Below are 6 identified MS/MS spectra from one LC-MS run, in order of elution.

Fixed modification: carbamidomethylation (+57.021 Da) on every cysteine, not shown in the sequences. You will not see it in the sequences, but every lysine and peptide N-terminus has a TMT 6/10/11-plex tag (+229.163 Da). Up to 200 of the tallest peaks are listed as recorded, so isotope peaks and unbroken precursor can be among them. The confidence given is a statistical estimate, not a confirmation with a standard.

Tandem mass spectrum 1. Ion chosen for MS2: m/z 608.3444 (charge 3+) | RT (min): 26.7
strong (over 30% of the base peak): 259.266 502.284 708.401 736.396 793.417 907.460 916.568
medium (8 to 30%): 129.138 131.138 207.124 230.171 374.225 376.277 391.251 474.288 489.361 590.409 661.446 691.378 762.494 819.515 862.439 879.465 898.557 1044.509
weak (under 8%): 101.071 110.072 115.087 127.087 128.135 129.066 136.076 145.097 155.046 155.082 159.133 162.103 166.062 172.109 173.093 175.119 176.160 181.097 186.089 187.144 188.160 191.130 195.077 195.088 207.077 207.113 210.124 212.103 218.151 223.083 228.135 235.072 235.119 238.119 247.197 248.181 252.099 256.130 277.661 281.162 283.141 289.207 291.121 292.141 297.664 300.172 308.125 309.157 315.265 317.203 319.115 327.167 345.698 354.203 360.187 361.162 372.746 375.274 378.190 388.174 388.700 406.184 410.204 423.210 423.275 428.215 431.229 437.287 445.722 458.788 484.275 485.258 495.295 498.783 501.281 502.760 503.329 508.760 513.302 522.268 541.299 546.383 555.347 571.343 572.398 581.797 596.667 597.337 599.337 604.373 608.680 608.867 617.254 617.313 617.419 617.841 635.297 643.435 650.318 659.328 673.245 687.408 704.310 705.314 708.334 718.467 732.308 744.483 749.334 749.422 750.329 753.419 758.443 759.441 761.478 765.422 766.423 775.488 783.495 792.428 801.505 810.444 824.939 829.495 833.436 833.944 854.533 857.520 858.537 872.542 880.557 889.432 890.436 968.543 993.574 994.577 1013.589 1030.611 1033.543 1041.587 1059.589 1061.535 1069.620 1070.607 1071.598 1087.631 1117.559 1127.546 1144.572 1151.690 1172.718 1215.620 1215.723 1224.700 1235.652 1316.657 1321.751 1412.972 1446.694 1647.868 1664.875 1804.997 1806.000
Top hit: SGQPHGNPGTATLK
Match probability: 99%
Intensity explained: 78%
Bond coverage: 13 of 13
Interpreted peaks: [(101.07, "Q immonium"), (110.07, "H immonium"), (127.09, "int. PG-CO"), (128.14, "reporter"), (129.14, "reporter"), (131.14, "reporter"), (145.10, "int. TA-CO"), (155.08, "int. PG"), (173.09, "int. TA"), (186.09, "int. GQ"), (195.09, "int. HG"), (207.12, "int. PH-CO"), (212.10, "int. NP"), (230.17, "tag ion"), (235.12, "int. PH"), (238.12, "int. PGT-H2O"), (256.13, "int. PGT"), (283.14, "int. GQP"), (289.21, "a1"), (292.14, "int. PHG"), (317.20, "b1"), (327.17, "int. PGTA"), (360.19, "b5-NH3++"), (372.75, "y5-H2O++"), (374.23, "b2"), (376.28, "y1"), (388.70, "b6-NH3++"), (406.18, "int. PHGN"), (428.22, "int. PGTAT"), (445.72, "b7-NH3++"), (458.79, "y7++"), (474.29, "a3"), (484.28, "b3-H2O"), (485.26, "b3-NH3"), (489.36, "y2"), (502.28, "b3"), (502.76, "b8++"), (522.27, "b9-H2O++"), (541.30, "int. PGTATL"), (571.34, "a4"), (572.40, "y3-H2O"), (581.80, "b10++"), (590.41, "y3"), (599.34, "b4"), (617.31, "b11++"), (643.44, "y4-H2O"), (659.33, "b12-NH3++"), (661.45, "y4"), (708.40, "a5"), (736.40, "b5"), (744.48, "y5-H2O"), (762.49, "y5"), (765.42, "a6"), (766.42, "a6 iso1"), (793.42, "b6"), (801.51, "y6-H2O"), (819.52, "y6"), (879.47, "a7"), (898.56, "y7-H2O"), (907.46, "b7"), (916.57, "y7"), (1013.59, "y8-NH3"), (1030.61, "y8"), (1033.54, "a9"), (1044.51, "b9-NH3"), (1061.54, "b9"), (1069.62, "y9-H2O"), (1070.61, "y9-NH3"), (1087.63, "y9"), (1144.57, "b10-H2O"), (1215.62, "b11-H2O"), (1224.70, "y10"), (1316.66, "b12-H2O"), (1321.75, "y11")]

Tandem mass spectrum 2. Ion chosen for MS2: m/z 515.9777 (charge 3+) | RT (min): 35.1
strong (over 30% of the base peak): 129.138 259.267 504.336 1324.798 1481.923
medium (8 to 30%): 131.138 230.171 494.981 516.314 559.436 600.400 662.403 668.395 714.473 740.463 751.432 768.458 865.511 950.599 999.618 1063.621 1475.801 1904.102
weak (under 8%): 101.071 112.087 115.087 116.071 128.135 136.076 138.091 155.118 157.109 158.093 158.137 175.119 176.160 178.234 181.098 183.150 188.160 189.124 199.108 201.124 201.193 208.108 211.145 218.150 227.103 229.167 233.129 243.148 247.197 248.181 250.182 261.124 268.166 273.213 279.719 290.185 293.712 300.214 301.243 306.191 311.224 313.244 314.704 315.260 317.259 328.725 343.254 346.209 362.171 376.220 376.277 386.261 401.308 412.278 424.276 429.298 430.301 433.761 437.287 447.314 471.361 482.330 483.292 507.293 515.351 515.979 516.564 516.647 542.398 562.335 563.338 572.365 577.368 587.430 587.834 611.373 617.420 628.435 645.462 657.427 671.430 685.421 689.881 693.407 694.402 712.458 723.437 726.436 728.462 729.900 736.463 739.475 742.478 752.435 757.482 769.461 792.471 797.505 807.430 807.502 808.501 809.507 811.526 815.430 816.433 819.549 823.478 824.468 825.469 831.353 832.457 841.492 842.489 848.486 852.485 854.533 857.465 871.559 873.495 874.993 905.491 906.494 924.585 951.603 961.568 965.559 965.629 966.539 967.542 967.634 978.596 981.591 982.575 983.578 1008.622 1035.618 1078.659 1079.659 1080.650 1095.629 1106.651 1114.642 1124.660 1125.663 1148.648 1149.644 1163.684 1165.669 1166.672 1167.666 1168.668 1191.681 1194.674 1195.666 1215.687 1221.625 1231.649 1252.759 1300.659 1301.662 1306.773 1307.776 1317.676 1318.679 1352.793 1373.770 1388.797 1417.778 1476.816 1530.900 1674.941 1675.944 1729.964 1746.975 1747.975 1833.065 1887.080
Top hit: LREGM[Oxidation]PIGAK
Match probability: 90%
Intensity explained: 26%
Bond coverage: 9 of 9
Interpreted peaks: [(112.09, "R-NH3 immonium"), (128.14, "reporter"), (129.14, "reporter"), (131.14, "reporter"), (230.17, "tag ion"), (250.18, "b2++"), (306.19, "b3-NH3++"), (314.70, "b3++"), (315.26, "a1"), (343.25, "b1"), (376.28, "y1"), (447.31, "y2"), (471.36, "a2"), (482.33, "b2-NH3"), (504.34, "y3"), (515.98, "parent+++"), (600.40, "a3"), (611.37, "b3-NH3"), (617.42, "y4"), (657.43, "a4"), (668.40, "b4-NH3"), (685.42, "b4"), (714.47, "y5"), (768.46, "b5-CH4SO"), (769.46, "b5-CH4SO iso1"), (797.51, "y6-CH4SO"), (815.43, "b5-NH3"), (816.43, "b5-NH3 iso1"), (832.46, "b5"), (854.53, "y7-CH4SO"), (865.51, "b6-CH4SO"), (978.60, "b7-CH4SO"), (983.58, "y8-CH4SO"), (1035.62, "b8-CH4SO"), (1106.65, "b9-CH4SO")]

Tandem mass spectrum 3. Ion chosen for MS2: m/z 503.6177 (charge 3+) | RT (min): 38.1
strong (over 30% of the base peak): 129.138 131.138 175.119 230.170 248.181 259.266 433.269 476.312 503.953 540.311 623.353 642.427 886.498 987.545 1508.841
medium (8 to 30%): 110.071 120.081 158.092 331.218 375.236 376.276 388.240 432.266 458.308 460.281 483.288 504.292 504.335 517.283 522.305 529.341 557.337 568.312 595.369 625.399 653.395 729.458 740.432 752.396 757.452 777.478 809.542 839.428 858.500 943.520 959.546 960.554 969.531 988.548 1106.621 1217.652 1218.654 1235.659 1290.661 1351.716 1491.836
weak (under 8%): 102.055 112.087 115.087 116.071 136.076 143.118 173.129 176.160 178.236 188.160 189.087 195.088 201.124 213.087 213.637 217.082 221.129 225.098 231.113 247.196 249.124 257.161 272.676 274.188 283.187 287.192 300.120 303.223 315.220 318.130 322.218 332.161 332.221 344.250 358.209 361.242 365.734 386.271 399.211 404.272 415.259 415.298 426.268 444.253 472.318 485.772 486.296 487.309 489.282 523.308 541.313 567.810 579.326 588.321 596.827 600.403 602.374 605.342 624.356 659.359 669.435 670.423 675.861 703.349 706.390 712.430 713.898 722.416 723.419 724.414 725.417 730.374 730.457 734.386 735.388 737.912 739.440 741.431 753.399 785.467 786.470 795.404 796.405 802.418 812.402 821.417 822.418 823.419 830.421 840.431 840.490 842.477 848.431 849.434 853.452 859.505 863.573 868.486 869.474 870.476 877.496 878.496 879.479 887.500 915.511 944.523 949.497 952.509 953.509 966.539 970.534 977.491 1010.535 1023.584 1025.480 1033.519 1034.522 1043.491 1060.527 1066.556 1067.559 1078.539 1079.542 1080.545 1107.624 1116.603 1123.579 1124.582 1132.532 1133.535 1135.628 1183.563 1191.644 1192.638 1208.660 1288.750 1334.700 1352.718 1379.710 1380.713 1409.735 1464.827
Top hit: RGGGISETFTVR
Match probability: 99%
Intensity explained: 54%
Bond coverage: 10 of 11
Interpreted peaks: [(102.06, "E immonium"), (112.09, "R-NH3 immonium"), (120.08, "F immonium"), (129.14, "reporter"), (131.14, "reporter"), (158.09, "y1-NH3"), (175.12, "y1"), (213.64, "b2-NH3++"), (230.17, "tag ion"), (257.16, "y2-NH3"), (274.19, "y2"), (300.12, "int. SET-H2O"), (318.13, "int. SET"), (358.21, "y3-NH3"), (375.24, "y3"), (386.27, "b1"), (415.30, "a2"), (426.27, "b2-NH3"), (472.32, "a3"), (483.29, "b3-NH3"), (504.29, "y4-H2O"), (522.31, "y4"), (523.31, "y4 iso1"), (529.34, "a4"), (540.31, "b4-NH3"), (541.31, "b4-NH3 iso1"), (557.34, "b4"), (567.81, "b9++"), (605.34, "y5-H2O"), (623.35, "y5"), (624.36, "y5 iso1"), (642.43, "a5"), (653.40, "b5-NH3"), (659.36, "b11-NH3++"), (670.42, "b5"), (729.46, "a6"), (730.46, "a6 iso1"), (734.39, "y6-H2O"), (735.39, "y6-H2O iso1"), (739.44, "b6-H2O"), (740.43, "b6-NH3"), (741.43, "b6-NH3 iso1"), (752.40, "y6"), (753.40, "y6 iso1"), (757.45, "b6"), (821.42, "y7-H2O"), (822.42, "y7-H2O iso1"), (823.42, "y7-H2O iso2"), (839.43, "y7"), (840.43, "y7 iso1"), (858.50, "a7"), (859.51, "a7 iso1"), (868.49, "b7-H2O"), (869.47, "b7-NH3"), (870.48, "b7-NH3 iso1"), (886.50, "b7"), (887.50, "b7 iso1"), (952.51, "y8"), (953.51, "y8 iso1"), (959.55, "a8"), (960.55, "a8 iso1"), (969.53, "b8-H2O"), (970.53, "b8-H2O iso1"), (987.55, "b8"), (988.55, "b8 iso1"), (1066.56, "y10"), (1067.56, "y10 iso1"), (1116.60, "b9-H2O"), (1123.58, "y11"), (1124.58, "y11 iso1"), (1217.65, "b10-H2O"), (1218.65, "b10-H2O iso1"), (1235.66, "b10"), (1508.84, "parent")]

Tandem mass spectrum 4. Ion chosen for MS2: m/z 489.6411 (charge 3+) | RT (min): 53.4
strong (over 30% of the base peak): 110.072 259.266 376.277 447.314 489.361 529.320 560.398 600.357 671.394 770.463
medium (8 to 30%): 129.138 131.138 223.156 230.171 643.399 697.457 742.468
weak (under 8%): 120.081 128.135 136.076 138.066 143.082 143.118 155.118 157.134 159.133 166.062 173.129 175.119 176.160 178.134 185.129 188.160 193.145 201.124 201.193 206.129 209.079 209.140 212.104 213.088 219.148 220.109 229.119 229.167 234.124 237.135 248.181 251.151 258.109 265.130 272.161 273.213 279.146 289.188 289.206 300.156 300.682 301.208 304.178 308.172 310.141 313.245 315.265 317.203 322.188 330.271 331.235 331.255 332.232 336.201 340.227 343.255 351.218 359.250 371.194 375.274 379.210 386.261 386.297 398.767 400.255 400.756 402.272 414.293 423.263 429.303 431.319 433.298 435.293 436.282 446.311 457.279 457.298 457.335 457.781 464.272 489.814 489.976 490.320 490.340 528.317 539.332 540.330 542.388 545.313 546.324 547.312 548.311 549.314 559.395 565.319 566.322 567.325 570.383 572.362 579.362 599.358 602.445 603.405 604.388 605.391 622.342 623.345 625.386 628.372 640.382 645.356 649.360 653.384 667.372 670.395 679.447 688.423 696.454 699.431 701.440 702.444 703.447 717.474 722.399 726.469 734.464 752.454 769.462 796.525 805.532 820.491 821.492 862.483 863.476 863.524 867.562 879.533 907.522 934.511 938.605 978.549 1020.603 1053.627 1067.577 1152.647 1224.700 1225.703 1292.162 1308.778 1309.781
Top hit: ALDAAVHLAK
Match probability: 99%
Intensity explained: 74%
Bond coverage: 9 of 9
Interpreted peaks: [(110.07, "H immonium"), (128.14, "reporter"), (129.14, "reporter"), (131.14, "reporter"), (143.08, "int. AA"), (157.13, "int. LA-CO"), (185.13, "int. LA"), (201.12, "int. LD-CO"), (209.14, "int. VH-CO"), (223.16, "int. HL-CO"), (229.12, "int. LD"), (230.17, "tag ion"), (237.14, "int. VH"), (251.15, "int. HL"), (258.11, "int. DAA"), (273.21, "a1"), (300.16, "int. LDA"), (301.21, "b1"), (308.17, "int. AVH"), (322.19, "int. HLA"), (359.25, "y1-NH3"), (371.19, "int. LDAA"), (376.28, "y1"), (379.21, "int. AAVH"), (386.30, "a2"), (398.77, "y5++"), (414.29, "b2"), (429.30, "y2-H2O"), (447.31, "y2"), (529.32, "b3"), (542.39, "y3-H2O"), (546.32, "b9++"), (560.40, "y3"), (572.36, "a4"), (600.36, "b4"), (643.40, "a5"), (653.38, "b5-H2O"), (671.39, "b5"), (679.45, "y4-H2O"), (697.46, "y4"), (742.47, "a6"), (752.45, "b6-H2O"), (770.46, "b6"), (796.53, "y5"), (867.56, "y6"), (879.53, "a7"), (907.52, "b7"), (938.61, "y7"), (1020.60, "b8"), (1053.63, "y8")]

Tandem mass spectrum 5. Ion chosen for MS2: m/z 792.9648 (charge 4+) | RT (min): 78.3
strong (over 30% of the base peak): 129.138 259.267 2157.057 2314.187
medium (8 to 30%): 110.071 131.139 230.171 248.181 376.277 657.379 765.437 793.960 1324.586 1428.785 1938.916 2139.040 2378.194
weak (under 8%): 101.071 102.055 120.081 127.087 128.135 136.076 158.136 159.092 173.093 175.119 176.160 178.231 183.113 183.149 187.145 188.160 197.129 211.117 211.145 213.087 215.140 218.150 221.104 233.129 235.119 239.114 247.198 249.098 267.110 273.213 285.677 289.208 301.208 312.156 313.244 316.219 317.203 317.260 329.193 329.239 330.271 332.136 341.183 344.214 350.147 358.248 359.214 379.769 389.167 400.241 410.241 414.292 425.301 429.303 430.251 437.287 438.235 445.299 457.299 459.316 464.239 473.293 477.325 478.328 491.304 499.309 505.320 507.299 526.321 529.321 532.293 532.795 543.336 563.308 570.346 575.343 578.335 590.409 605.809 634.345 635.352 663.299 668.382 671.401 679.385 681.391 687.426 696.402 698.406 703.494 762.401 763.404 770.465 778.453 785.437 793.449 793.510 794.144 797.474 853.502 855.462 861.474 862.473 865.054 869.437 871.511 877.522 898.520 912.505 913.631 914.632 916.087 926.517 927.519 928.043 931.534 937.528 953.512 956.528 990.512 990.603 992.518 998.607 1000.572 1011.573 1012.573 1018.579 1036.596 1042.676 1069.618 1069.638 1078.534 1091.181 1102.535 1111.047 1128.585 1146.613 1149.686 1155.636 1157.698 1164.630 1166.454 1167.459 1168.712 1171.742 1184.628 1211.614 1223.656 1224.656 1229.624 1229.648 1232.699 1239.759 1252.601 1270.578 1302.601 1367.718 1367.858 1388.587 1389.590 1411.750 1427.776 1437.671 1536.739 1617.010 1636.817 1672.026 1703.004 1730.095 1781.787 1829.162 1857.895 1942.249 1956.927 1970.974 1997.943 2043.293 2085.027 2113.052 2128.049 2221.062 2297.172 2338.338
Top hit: SM[Oxidation]VAQVEHTIVITKDEPIILTK
Match probability: 90%
Intensity explained: 24%
Bond coverage: 15 of 21
Interpreted peaks: [(101.07, "Q immonium"), (102.06, "E immonium"), (110.07, "H immonium"), (128.14, "reporter"), (129.14, "reporter"), (131.14, "reporter"), (230.17, "tag ion"), (289.21, "a1"), (317.20, "b1"), (376.28, "y1"), (400.24, "b2-CH4SO"), (459.32, "y2-H2O"), (464.24, "b2"), (477.33, "y2"), (478.33, "y2 iso1"), (499.31, "b3-CH4SO"), (563.31, "b3"), (570.35, "y8-H2O++"), (590.41, "y3"), (605.81, "b9-H2O++"), (634.35, "b4"), (635.35, "b4 iso1"), (698.41, "b5-CH4SO"), (703.49, "y4"), (762.40, "b5"), (763.40, "b5 iso1"), (797.47, "b6-CH4SO"), (861.47, "b6"), (862.47, "b6 iso1"), (865.05, "y11++"), (913.63, "y6"), (914.63, "y6 iso1"), (926.52, "b7-CH4SO"), (927.52, "b7-CH4SO iso1"), (990.51, "b7"), (1042.68, "y7"), (1157.70, "y8"), (1164.63, "b9-CH4SO")]
Probable co-eluting peptide: EAVQITFHPDVFPYEK/3 at m/z 793.43, with b2 430.25, y2 505.32, b3 529.32, b4 657.38, y3 668.38, y4 765.44, b5 770.47, b6 871.51, y5 912.51, y6 1011.57, b7 1018.58, b8 1155.64, y8 1223.66, b10 1367.72

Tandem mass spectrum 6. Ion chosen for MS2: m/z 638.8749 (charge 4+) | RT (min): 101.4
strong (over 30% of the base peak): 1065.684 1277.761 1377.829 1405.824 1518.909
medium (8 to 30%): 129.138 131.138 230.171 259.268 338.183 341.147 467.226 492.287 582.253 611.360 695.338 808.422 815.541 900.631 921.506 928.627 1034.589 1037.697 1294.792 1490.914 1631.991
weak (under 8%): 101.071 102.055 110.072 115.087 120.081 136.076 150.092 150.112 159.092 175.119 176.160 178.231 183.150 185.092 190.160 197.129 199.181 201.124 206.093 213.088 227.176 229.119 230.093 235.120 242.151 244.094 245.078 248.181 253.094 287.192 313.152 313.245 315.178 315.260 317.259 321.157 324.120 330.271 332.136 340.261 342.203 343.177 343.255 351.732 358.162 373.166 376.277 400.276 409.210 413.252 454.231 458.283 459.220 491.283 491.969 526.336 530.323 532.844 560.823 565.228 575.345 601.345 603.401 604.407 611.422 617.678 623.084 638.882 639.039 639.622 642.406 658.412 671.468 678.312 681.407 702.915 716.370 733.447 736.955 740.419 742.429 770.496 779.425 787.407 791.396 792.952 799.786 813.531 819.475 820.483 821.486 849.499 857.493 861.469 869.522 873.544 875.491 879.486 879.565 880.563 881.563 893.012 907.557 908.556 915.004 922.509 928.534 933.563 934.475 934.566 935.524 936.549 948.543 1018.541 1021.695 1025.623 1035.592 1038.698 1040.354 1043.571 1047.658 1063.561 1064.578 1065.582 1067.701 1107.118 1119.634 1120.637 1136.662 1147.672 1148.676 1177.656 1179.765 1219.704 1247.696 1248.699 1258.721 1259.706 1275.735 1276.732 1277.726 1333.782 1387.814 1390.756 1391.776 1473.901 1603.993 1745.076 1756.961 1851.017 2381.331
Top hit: IDKIHPDQLLLLIDEYR
Match probability: 99%
Intensity explained: 78%
Bond coverage: 16 of 16
Interpreted peaks: [(101.07, "Q immonium"), (102.06, "E immonium"), (110.07, "H immonium"), (129.14, "reporter"), (131.14, "reporter"), (136.08, "Y immonium"), (175.12, "y1"), (185.09, "int. PD-CO"), (199.18, "int. LL-CO"), (201.12, "int. ID-CO"), (213.09, "int. PD"), (227.18, "int. LL"), (229.12, "int. ID"), (230.17, "tag ion"), (235.12, "int. HP"), (242.15, "int. QL"), (244.09, "int. DQ"), (245.08, "int. DE"), (315.26, "a1"), (321.16, "y2-NH3"), (338.18, "y2"), (340.26, "int. LLL"), (341.15, "int. PDQ"), (342.20, "int. LID"), (343.26, "b1"), (358.16, "int. IDE"), (454.23, "int. PDQL"), (458.28, "b2"), (467.23, "y3"), (565.23, "y4-NH3"), (582.25, "y4"), (638.88, "parent++++"), (678.31, "y5-NH3"), (695.34, "y5"), (791.40, "y6-NH3"), (808.42, "y6"), (815.54, "b3"), (900.63, "a4"), (921.51, "y7"), (922.51, "y7 iso1"), (928.63, "b4"), (1034.59, "y8"), (1035.59, "y8 iso1"), (1037.70, "a5"), (1038.70, "a5 iso1"), (1065.68, "b5"), (1147.67, "y9"), (1148.68, "y9 iso1"), (1275.74, "y10"), (1276.73, "y10 iso1"), (1277.76, "b7"), (1377.83, "a8"), (1387.81, "b8-H2O"), (1390.76, "y11"), (1405.82, "b8"), (1490.91, "a9"), (1518.91, "b9"), (1603.99, "a10"), (1631.99, "b10"), (1745.08, "b11")]

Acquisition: The origin of the sample is Bacillus subtilis PY79. The sample: strain: PY79; material: mature spores; extract: high pH reversed-phase peptide fraction; fraction: 5. Digestion protease: trypsin. The peptides were measured on Orbitrap Fusion.